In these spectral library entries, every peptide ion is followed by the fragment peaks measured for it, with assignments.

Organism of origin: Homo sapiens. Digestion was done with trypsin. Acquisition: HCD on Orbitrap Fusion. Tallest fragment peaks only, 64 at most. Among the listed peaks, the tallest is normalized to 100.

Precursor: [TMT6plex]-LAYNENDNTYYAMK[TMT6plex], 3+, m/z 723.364
- 110.071 | 17;
- 136.076 | 74 imm(Y);
- 149.539 | 11;
- 149.544 | 18;
- 149.552 | 20;
- 149.558 | 11;
- 173.454 | 11;
- 175.119 | 18;
- 183.149 | 10;
- 230.170 | 41 whole tag;
- 248.181 | 43;
- 304.162 | 13;
- 343.254 | 13 b1;
- 376.276 | 60 y1;
- 414.291 | 27 b2;
- 473.328 | 18;
- 474.240 | 13;
- 507.317 | 68 y2;
- 530.303 | 9;
- 568.808 | 12;
- 577.355 | 55 b3;
- 578.354 | 94 y3;
- 607.847 | 9;
- 615.285 | 18;
- 620.345 | 9;
- 623.799 | 32;
- 632.806 | 20;
- 644.377 | 14;
- 691.398 | 35 b4;
- 691.823 | 12;
- 694.377 | 36;
- 705.415 | 22;
- 709.832 | 9;
- 716.368 | 23;
- 721.409 | 12;
- 725.368 | 34;
- 741.417 | 100 y4;
- 750.874 | 35;
- 751.374 | 41;
- 806.463 | 12;
- 820.441 | 31 b5;
- 845.410 | 23;
- 904.482 | 31 y5;
- 910.793 | 10;
- 911.124 | 21;
- 913.459 | 12;
- 934.485 | 20 b6;
- 953.493 | 9;
- 958.500 | 9;
- 1005.524 | 11 y6;
- 1006.507 | 10;
- 1013.515 | 16;
- 1034.090 | 9;
- 1034.592 | 12;
- 1039.548 | 10;
- 1049.511 | 37 b7;
- 1055.548 | 40;
- 1066.084 | 18;
- 1113.532 | 10;
- 1136.599 | 9;
- 1163.549 | 16 b8;
- 1233.654 | 10;
- 1246.594 | 17 b9-18;
- 1264.605 | 14 b9
P(correct): 99%

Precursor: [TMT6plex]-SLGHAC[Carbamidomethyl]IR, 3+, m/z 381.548
- 110.071 | 100 imm(H);
- 112.087 | 2 imm(R-17);
- 141.102 | 4;
- 156.113 | 2;
- 158.092 | 5 y1-17;
- 158.613 | 3;
- 166.061 | 2;
- 167.093 | 3 internal GH-28;
- 173.150 | 2;
- 173.456 | 6;
- 175.119 | 19 y1;
- 195.087 | 2 internal GH;
- 209.103 | 3 internal HA;
- 215.139 | 13;
- 229.167 | 2;
- 230.170 | 56 whole tag;
- 232.075 | 10 internal AC[Carbamidomethyl];
- 243.134 | 4;
- 246.127 | 8 internal C[Carbamidomethyl]I-28;
- 248.180 | 2;
- 251.150 | 3;
- 254.150 | 2;
- 257.171 | 4;
- 271.176 | 8 y2-17;
- 272.686 | 10;
- 274.122 | 2 internal C[Carbamidomethyl]I;
- 288.203 | 6 y2;
- 298.689 | 13;
- 312.687 | 8 b4^2;
- 313.243 | 3;
- 317.202 | 22 b1;
- 325.700 | 2;
- 328.668 | 8 y5^2;
- 330.271 | 6;
- 339.661 | 2;
- 348.206 | 2 b5^2;
- 357.178 | 2 y6^2;
- 376.276 | 19;
- 386.260 | 5;
- 402.291 | 8 a2;
- 430.286 | 23 b2;
- 431.207 | 4 y3-17;
- 443.317 | 4;
- 447.313 | 31;
- 448.234 | 22 y3;
- 451.315 | 13;
- 459.313 | 7 a3;
- 469.297 | 3 b3-18;
- 486.305 | 3;
- 487.308 | 90 b3;
- 502.244 | 2 y4-17;
- 513.334 | 7;
- 515.303 | 4;
- 515.837 | 3;
- 519.271 | 57 y4;
- 521.270 | 3;
- 544.366 | 22;
- 572.398 | 4;
- 600.390 | 4;
- 624.365 | 2 b4;
- 656.333 | 4 y5;
- 713.352 | 6 y6;
- 744.495 | 2;
- 747.504 | 2
P(correct): 99%

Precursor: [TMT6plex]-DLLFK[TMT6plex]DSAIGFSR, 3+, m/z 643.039
- 110.071 | 30;
- 120.081 | 29 imm(F);
- 136.076 | 22;
- 159.091 | 8;
- 173.454 | 83;
- 173.464 | 43;
- 175.119 | 23 y1;
- 230.170 | 64 whole tag;
- 248.181 | 36;
- 345.197 | 24 b1;
- 376.275 | 48;
- 447.311 | 11;
- 458.281 | 16 b2;
- 466.240 | 8 y4;
- 473.328 | 9;
- 486.295 | 7;
- 524.348 | 8;
- 530.314 | 11;
- 538.350 | 8 b5^2;
- 567.324 | 10;
- 571.365 | 11 b3;
- 576.393 | 8;
- 595.864 | 28 b6^2;
- 603.846 | 20;
- 607.331 | 8;
- 611.926 | 11;
- 616.859 | 12;
- 629.028 | 9;
- 637.373 | 10;
- 639.374 | 11 b7^2;
- 660.903 | 8;
- 669.372 | 10;
- 669.874 | 11 y10-18^2;
- 674.900 | 30 b8^2;
- 678.877 | 8 y10^2;
- 682.874 | 7;
- 718.904 | 13;
- 731.440 | 20 b9^2;
- 735.353 | 8;
- 735.421 | 12 y11^2;
- 737.394 | 32 y7;
- 759.952 | 21 b10^2;
- 770.402 | 8;
- 791.964 | 20 y12^2;
- 804.774 | 28;
- 806.370 | 7;
- 819.490 | 7;
- 832.908 | 11;
- 833.985 | 8;
- 842.433 | 9;
- 844.466 | 7;
- 844.799 | 30;
- 849.472 | 15;
- 876.479 | 8;
- 876.997 | 12 b12^2;
- 884.995 | 14;
- 885.495 | 82;
- 885.995 | 100;
- 934.460 | 9;
- 944.517 | 21;
- 1128.594 | 9;
- 1130.603 | 8;
- 1189.136 | 8;
- 1927.065 | 8
P(correct): 99%